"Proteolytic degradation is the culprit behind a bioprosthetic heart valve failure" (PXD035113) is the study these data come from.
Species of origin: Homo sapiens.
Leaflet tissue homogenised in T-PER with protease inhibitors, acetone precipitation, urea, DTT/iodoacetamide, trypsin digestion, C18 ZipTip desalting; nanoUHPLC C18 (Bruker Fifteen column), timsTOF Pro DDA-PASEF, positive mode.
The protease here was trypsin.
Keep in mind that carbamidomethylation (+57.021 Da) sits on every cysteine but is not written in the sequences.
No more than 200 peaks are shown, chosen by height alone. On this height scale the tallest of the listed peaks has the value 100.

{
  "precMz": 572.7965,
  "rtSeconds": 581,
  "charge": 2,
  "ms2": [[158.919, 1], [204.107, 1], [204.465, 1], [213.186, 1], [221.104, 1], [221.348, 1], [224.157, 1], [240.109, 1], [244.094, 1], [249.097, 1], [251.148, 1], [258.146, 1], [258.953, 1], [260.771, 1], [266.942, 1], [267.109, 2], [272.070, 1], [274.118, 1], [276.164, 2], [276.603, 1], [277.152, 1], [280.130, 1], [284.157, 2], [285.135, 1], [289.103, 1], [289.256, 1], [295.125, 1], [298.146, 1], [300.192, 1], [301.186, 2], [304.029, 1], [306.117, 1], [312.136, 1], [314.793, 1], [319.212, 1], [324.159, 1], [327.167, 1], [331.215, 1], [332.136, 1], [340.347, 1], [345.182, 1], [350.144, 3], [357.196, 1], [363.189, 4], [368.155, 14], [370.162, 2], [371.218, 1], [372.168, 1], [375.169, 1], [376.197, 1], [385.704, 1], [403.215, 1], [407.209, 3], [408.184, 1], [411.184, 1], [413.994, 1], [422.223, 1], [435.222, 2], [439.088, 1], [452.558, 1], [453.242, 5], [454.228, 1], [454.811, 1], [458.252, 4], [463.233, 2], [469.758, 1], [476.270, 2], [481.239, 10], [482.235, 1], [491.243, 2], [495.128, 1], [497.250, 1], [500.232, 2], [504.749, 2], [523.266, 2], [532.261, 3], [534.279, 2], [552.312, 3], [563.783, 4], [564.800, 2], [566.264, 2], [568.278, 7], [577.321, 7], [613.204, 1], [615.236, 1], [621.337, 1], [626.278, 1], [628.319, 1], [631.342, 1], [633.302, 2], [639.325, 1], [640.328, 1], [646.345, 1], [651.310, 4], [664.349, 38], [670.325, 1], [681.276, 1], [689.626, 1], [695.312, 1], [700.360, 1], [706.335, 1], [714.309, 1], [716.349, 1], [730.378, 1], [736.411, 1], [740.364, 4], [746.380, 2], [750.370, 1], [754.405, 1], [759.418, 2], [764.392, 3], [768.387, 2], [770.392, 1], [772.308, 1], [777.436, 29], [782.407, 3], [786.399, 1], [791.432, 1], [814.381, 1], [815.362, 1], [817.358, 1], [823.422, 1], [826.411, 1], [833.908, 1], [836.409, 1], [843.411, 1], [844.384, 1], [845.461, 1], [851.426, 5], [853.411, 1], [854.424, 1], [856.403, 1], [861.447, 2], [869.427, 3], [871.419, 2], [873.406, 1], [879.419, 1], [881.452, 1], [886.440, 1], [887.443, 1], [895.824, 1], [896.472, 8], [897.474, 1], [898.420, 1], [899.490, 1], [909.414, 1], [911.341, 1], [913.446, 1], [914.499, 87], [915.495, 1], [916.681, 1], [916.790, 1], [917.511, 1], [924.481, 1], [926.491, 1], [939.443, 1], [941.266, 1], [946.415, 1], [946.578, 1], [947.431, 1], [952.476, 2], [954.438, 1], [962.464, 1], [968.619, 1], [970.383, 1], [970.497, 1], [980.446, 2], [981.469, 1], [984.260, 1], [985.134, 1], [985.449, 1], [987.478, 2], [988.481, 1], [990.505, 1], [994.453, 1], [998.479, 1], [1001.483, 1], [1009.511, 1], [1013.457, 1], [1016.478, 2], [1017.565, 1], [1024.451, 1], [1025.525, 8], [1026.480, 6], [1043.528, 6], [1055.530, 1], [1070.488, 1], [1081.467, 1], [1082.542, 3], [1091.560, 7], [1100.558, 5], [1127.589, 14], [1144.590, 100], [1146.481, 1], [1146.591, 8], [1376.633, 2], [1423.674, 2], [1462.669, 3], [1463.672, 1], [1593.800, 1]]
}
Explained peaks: precursor (1144.59), y8 (914.50), y6 (664.35), y7 (777.44), b3 (368.16), b4 (481.24), y9-H2O (1025.53), y8-H2O (896.47), b5 (568.28), y5 (577.32), y9 (1043.53), b8-H2O (851.43), y3 (363.19), precursor-H2O 2+ (563.78), y4-H2O (458.25), b6-H2O (651.31), b3-H2O (350.14), b8 (869.43), b7 (782.41), b7-H2O (764.39), y7-H2O (759.42), y4 (476.27), b8 2+ (435.22), b4-H2O (463.23), int. EH (267.11), b9 (998.48), y2-H2O (258.15), y6-H2O (646.35), int. HL (251.15), y3-H2O (345.18), a7 (754.41), y8 13C (915.50), int. EH-H2O (249.10), y8-H2O 13C (897.47)
Best hit: TEHLSTLSEK
Match probability: 0.99
Modified residues: none
Cleavages seen: 9 of 9
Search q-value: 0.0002
Protein match: Apolipoprotein A-I (APOA1, P02647)
Species: Homo sapiens
Measured neutral mass: 1143.578 Da
Cleavage: one end was not made by the enzyme